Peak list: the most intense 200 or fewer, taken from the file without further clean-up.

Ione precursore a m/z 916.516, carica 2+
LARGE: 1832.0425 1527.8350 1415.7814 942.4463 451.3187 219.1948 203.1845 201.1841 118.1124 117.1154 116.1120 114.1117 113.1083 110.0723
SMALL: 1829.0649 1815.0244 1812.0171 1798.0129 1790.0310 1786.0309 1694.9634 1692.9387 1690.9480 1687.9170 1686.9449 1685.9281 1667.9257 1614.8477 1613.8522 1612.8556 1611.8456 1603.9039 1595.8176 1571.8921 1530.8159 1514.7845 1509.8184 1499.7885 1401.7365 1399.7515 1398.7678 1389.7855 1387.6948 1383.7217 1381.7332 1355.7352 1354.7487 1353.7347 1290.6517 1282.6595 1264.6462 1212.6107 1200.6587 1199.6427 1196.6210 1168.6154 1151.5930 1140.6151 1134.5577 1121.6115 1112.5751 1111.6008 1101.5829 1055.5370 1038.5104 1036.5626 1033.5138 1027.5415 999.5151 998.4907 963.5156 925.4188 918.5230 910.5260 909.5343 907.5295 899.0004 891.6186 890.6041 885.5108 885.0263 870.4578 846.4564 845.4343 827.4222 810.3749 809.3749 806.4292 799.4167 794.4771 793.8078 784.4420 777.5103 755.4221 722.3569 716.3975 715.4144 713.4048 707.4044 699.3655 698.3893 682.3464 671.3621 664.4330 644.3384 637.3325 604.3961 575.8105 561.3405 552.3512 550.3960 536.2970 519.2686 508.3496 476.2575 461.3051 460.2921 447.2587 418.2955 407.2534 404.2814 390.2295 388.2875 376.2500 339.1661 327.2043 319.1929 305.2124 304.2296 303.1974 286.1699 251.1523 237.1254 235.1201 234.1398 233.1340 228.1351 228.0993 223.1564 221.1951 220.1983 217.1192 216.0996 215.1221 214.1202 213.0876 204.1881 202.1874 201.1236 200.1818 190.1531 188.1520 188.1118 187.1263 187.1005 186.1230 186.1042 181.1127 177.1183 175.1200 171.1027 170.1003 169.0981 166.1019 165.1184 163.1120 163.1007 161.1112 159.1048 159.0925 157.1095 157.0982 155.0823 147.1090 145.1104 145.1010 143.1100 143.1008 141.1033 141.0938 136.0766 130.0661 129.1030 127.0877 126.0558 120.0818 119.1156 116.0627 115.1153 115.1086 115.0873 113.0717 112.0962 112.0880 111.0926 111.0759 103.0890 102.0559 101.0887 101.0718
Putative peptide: HLREYQDLLNVK(itraq8)
Confidence in the match: firm
Modifications: an iTRAQ 8-plex tag on K12; Molecular formula: C75[13C]7H134N23[15N]O23; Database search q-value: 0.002; Residues whose order the peaks leave open: none
Fragment ions: 101.0718 (Imm-Q); 102.0559 (Imm-E); 110.0723 (Imm-H); 111.0759 (Imm-H M+1); 112.0880 (Imm-R-NH3); 113.1083 (reporter); 114.1117 (reporter); 115.1086 (reporter); 115.1153 (reporter); 116.1120 (reporter); 117.1154 (reporter); 118.1124 (reporter); 119.1156 (reporter); 136.0766 (Imm-Y); 223.1564 (a2); 251.1523 (b2); 305.2124 (cleaved tag); 327.2043 (int(LNV)); 390.2295 (b3-NH3); 407.2534 (b3); 451.3187 (y1); 519.2686 (b4-NH3); 536.2970 (b4); 550.3960 (y2); 575.8105 (b9-H2O++); 664.4330 (y3); 671.3621 (a5); 699.3655 (b5); 713.4048 (y9++); 777.5103 (y4); 827.4222 (b6); 890.6041 (y5); 907.5295 (precursor-H2O++); 925.4188 (b7-NH3); 942.4463 (b7); 1027.5415 (a8); 1038.5104 (b8-NH3); 1055.5370 (b8); 1151.5930 (b9-NH3); 1168.6154 (b9); 1264.6462 (b10-H2O); 1282.6595 (b10); 1353.7347 (a11); 1354.7487 (a11 M+1); 1381.7332 (b11); 1694.9634 (y11); 1832.0425 (precursor)

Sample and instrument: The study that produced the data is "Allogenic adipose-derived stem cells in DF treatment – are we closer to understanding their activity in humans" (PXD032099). Species of origin: Homo sapiens. The sample: material: wound scraping; clinical group: neuropathic diabetic foot ulcer. Proteins were cut into peptides with trypsin. Spectrometer: Q Exactive. Multiply charged fragments may be listed at their singly charged m/z, since the data were charge-deconvoluted.